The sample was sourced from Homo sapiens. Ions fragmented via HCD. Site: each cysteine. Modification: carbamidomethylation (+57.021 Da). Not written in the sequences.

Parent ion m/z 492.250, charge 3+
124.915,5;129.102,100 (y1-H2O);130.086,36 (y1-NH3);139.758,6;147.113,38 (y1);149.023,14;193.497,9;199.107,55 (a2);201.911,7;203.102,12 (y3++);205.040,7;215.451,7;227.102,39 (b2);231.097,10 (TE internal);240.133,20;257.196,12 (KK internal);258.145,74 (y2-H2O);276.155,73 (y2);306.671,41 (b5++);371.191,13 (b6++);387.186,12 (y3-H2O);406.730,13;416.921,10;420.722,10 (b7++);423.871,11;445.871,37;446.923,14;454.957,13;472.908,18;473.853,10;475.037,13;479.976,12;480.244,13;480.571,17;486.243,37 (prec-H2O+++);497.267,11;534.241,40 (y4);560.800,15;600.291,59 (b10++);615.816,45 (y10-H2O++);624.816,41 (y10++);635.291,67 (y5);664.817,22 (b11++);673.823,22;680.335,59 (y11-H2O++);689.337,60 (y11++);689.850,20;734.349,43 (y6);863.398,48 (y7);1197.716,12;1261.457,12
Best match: PEEKKEVTEEEK
Probability: 0.99
PTMs: none; Monoisotopic mass: 1473.7199 Da; Share of listed intensity explained: 75%; Source protein: Histone deacetylase 1 (HDAC1, Q13547); Taxon: Homo sapiens; Measured neutral mass: 1473.728 Da; Order not shown by the fragments: E3-K5